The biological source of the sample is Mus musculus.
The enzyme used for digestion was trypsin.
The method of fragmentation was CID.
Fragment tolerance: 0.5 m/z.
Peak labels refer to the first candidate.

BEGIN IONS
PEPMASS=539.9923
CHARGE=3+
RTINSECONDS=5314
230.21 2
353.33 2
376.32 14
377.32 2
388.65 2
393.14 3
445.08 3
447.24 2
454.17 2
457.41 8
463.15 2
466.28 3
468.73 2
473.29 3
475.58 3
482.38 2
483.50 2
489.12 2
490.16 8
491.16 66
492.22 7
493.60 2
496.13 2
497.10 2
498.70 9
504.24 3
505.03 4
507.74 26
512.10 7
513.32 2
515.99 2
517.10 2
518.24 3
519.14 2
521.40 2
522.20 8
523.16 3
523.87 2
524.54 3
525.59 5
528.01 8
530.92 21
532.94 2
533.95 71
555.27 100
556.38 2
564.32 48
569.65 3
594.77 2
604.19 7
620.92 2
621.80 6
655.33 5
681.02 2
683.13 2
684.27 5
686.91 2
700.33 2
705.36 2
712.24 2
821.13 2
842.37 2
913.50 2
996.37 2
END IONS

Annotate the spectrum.
y1 = 376.32, y1 isotope = 377.32, b6 2+ = 457.41, y2-H2O = 473.29, y2 = 491.16, y2 isotope = 492.22, b7-H2O 2+ = 498.70, b7 2+ = 507.74, parent-H2O 3+ = 533.95, b8-H2O 2+ = 555.27, b8 2+ = 564.32, y3 = 604.19, b9 2+ = 621.80, y4 = 705.36, b6 = 913.50

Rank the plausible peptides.
[+229.1629]-LAIWEATLDK[+229.1629] - high, 98%

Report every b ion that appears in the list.
b6, b7, b8 and b9.

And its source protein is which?
Required for meiotic nuclear division protein 1 homolog (Rmnd1, Q8CI78), residues 316 to 325.

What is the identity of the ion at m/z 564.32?
Ion b8 2+ is the peak at m/z 564.32: the first 8 residues (LAIWEATL), charge 2+.

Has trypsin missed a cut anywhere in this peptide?
No site was missed.